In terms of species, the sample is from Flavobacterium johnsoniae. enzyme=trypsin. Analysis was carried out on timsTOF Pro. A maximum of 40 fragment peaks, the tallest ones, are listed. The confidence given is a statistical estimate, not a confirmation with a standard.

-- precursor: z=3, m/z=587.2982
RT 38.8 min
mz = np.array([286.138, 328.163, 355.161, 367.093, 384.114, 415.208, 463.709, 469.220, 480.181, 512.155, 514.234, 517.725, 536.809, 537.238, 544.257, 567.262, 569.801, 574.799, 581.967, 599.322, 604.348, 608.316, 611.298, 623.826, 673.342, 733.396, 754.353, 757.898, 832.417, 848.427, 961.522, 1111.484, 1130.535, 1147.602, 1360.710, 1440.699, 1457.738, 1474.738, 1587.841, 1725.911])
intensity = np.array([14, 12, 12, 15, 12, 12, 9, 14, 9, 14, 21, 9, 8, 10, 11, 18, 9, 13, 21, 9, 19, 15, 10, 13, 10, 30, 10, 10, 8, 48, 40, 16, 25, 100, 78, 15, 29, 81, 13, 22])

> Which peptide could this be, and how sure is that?
GDINNVWLDEGKRPF
Confidence: 0.99

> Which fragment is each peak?
b3 = 286.138 | internal NNV = 328.163 | b5 = 514.234 | y5 = 604.348 | y10++ = 623.826 | y6 = 733.396 | y7 = 848.427 | y8 = 961.522 | y9 = 1147.602 | y11 = 1360.710 | y12-NH3 = 1457.738 | y12 = 1474.738 | y13 = 1587.841

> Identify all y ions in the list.
y5, y6, y7, y8, y9, y10, y11, y12 and y13.

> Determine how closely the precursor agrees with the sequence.
+2.2 ppm, based on a calculated m/z of 587.2969.

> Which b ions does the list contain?
b3 and b5.

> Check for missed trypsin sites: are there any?
Count: 1. Location: after K12.